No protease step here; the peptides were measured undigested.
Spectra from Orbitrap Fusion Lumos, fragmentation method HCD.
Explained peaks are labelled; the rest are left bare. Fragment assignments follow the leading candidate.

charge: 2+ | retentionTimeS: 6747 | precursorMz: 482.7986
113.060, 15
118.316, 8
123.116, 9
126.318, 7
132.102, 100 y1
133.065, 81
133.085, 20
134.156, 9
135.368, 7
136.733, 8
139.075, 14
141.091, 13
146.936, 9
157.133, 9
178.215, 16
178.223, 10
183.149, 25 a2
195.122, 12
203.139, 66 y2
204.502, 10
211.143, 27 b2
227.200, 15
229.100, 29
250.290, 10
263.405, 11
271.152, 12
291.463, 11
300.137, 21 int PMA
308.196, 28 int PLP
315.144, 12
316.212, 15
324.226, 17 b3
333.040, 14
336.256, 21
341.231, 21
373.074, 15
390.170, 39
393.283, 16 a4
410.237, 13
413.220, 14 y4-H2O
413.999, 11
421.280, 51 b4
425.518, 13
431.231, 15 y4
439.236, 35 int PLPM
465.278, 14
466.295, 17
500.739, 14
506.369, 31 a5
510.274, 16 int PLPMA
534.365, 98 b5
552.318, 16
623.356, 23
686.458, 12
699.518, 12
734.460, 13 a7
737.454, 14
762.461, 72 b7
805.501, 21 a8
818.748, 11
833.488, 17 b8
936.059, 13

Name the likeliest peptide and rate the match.
LPLPLPMAL
Reliability: very strong

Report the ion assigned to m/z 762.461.
It is b7 at m/z 762.461: the first 7 residues (LPLPLPM), charge 1+.

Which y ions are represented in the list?
y1, y2 and y4.